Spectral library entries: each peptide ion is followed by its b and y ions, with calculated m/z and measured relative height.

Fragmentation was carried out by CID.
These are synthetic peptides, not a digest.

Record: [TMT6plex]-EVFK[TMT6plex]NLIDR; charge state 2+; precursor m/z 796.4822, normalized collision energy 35
290.146(10) y2
359.213(90) b1
403.230(10) y3
458.281(60) b2
481.807(10) b4++
494.311(10) y6++
516.314(30) y4
538.829(30) b5++
567.845(30) y7++
595.371(70) b6++
605.350(30) b3
617.379(240) y8++
630.357(50) y5
651.913(130) b7++
709.426(1000) b8++
962.608(60) b4
987.615(40) y6
1076.651(50) b5
1134.683(80) y7
1189.734(40) b6
1233.752(80) y8
1302.819(30) b7
1417.846(650) b8

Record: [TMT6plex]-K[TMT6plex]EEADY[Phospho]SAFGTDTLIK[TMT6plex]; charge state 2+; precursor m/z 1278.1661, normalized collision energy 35
376.276(170) y1
489.360(100) y2
562.332(20) y8++
587.428(130) b1
602.444(60) y3
703.492(600) y4
716.471(220) b2
790.376(30) b9++
818.518(100) y5
820.395(10) y12++
845.513(260) b3
916.550(140) b4
919.566(70) y6
920.434(30) y14++
926.924(60) b12++
976.588(270) y7
977.448(100) b13++
984.956(60) y15++
1031.577(1000) b5
1033.990(100) b14++
1090.532(60) b15++
1123.656(160) y8
1194.693(140) y9
1281.725(40) y10
1361.639(40) b7
1432.676(100) b8
1524.755(340) y11
1579.745(150) b9
1636.766(30) b10
1639.782(90) y12
1710.819(120) y13
1737.814(20) b11
1839.861(40) y14
1852.841(390) b12
1953.888(10) b13
1968.904(40) y15

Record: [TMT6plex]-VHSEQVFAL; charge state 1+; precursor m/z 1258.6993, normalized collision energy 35
466.298(90) b2
553.330(80) b3
682.372(210) b4
810.431(580) b5
909.499(840) b6
930.468(190) y8
1056.568(910) b7
1127.605(1000) b8

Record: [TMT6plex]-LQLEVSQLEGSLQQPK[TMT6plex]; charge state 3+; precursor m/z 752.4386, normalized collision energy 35
301.197(20) y3++
343.254(40) b1
365.226(20) y4++
376.276(100) y1
471.313(20) b2
473.328(1000) y2
493.795(20) y7++
558.317(20) y8++
584.397(70) b3
601.387(240) y3
614.859(30) y9++
678.888(30) y10++
713.440(70) b4
722.404(40) y11++
729.446(200) y4
771.938(10) y12++
812.508(160) b5
836.459(20) y13++
842.530(50) y5
893.001(530) y14++
899.540(30) b6
929.562(20) y6
957.031(40) y15++
986.583(30) y7
1027.599(90) b7
1140.683(60) b8
1269.725(70) b9
1326.747(20) b10
1413.779(40) b11
1526.863(50) b12

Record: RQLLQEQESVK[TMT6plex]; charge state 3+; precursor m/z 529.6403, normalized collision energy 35
281.692(20) y3++
285.167(10) b2
320.200(20) b5++
346.213(20) y4++
376.276(1000) y1
384.722(40) b6++
398.251(40) b3
410.242(60) y5++
448.751(140) b7++
474.764(60) y6++
475.344(250) y2
511.335(230) b4
513.272(340) b8++
538.793(20) y7++
556.788(330) b9++
562.376(300) y3
595.335(40) y8++
606.323(270) b10++
639.394(120) b5
651.877(30) y9++
691.419(100) y4
715.906(70) y10++
768.436(60) b6
896.495(40) b7
1025.537(20) b8

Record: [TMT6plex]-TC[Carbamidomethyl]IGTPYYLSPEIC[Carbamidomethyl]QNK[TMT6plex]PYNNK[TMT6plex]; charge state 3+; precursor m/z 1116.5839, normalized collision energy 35
331.218(13) b1
376.276(304) y1
490.319(101) y2
491.249(240) b2
604.362(228) y3
611.371(114) y6++
661.354(190) b4
668.393(114) y7++
732.422(63) y8++
762.402(595) b5
767.425(114) y4
812.438(139) y9++
859.455(127) b6
864.478(1000) y5
868.980(278) y10++
933.501(51) y11++
982.027(405) y12++
1022.518(291) b7
1025.543(582) y13++
1082.085(658) y14++
1163.617(114) y15++
1185.581(190) b8
1221.736(101) y6
1242.637(924) b17++
1245.149(89) y16++
1291.163(38) b18++
1293.675(772) y17++
1298.665(342) b9
1335.779(190) y7
1372.695(481) b19++
1385.697(380) b10
1429.252(76) y20++
1429.717(291) b20++
1463.837(89) y8
1482.750(25) b11
1486.738(240) b21++
1509.267(127) y21++
1611.793(101) b12
1623.868(165) y9
1724.877(89) b13
1736.952(25) y10
1884.907(25) b14
1963.047(76) y12

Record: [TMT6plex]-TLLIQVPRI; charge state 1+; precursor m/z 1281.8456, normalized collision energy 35
385.256(10) y3
444.302(140) b2
484.324(20) y4
557.386(360) b3
612.383(30) y5
670.470(380) b4
725.467(30) y6
798.529(1000) b5
838.551(40) y7
897.597(830) b6
951.635(50) y8
994.650(10) b7
1150.751(220) b8

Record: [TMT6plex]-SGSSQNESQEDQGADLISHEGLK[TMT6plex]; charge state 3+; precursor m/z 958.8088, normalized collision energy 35
317.202(10) b1
338.216(10) y4++
374.224(20) b2
376.276(200) y1
406.745(80) y5++
450.261(110) y6++
461.256(50) b3
489.360(70) y2
506.803(40) y7++
546.381(520) y3
548.288(60) b4
563.345(190) y8++
620.859(40) y9++
656.377(30) y10++
675.424(450) y4
676.346(260) b5
684.888(100) y11++
748.917(120) y12++
790.389(130) b6
806.431(90) y13++
812.483(380) y5
870.952(40) y14++
899.515(1000) y6
919.432(530) b7
934.981(40) y15++
978.497(80) y16++
1006.464(160) b8
1012.599(270) y7
1043.019(30) y17++
1100.040(20) y18++
1100.501(70) b19++
1125.683(100) y8
1134.522(210) b9
1164.069(10) y19++
1165.022(330) b20++
1193.533(100) b21++
1207.585(20) y20++
1240.710(120) y9
1250.075(180) b22++
1251.101(60) y21++
1263.565(200) b10
1279.612(30) y22++
1311.747(30) y10
1368.768(80) y11
1378.592(370) b11
1506.651(80) b12
1563.672(20) b13
1611.854(10) y13
1634.709(40) b14
1749.736(120) b15
1862.820(40) b16
1975.904(60) b17

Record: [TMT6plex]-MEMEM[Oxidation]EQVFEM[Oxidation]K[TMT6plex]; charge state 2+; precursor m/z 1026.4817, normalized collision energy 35
490.253(667) b2
578.299(333) y7++
750.336(1000) b4
799.422(667) y4
898.491(333) y5
1154.473(333) b7
1253.541(333) b8
1529.652(333) b10

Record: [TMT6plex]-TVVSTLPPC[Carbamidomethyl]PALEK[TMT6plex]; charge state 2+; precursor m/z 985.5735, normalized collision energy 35
331.218(20) b1
376.276(30) y1
430.286(50) b2
505.318(20) y2
529.355(70) b3
570.818(30) y8++
616.387(50) b4
618.402(20) y3
689.440(20) y4
717.434(200) b5
786.492(110) y5
830.518(570) b6
927.571(20) b7
946.523(30) y6
1043.576(60) y7
1140.628(1000) y8
1184.655(10) b9
1253.713(70) y9
1354.760(30) y10
1441.792(60) y11
1540.861(30) y12
1594.871(20) b13
1639.929(10) y13

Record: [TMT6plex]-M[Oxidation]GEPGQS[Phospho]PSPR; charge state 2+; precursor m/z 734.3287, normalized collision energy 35
272.172(190) y2
359.204(60) y3
376.160(250) y6++
377.206(140) b1
404.671(20) y7++
434.227(30) b2
456.257(1000) y4
517.719(20) y9++
546.229(60) y10++
563.270(480) b3
623.255(70) y5
660.322(70) b4
717.344(440) b5
751.313(40) y6
808.335(40) y7
845.402(70) b6
905.388(380) y8
1012.401(50) b7
1091.452(50) y10
1109.454(10) b8
1196.486(30) b9
1293.538(70) b10

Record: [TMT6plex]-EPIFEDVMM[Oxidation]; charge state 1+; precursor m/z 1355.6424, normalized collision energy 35
456.266(10) b2
569.350(100) b3
716.418(120) b4
787.300(20) y6
845.461(230) b5
960.488(1000) b6
997.437(230) y8
1059.556(770) b7
1190.596(740) b8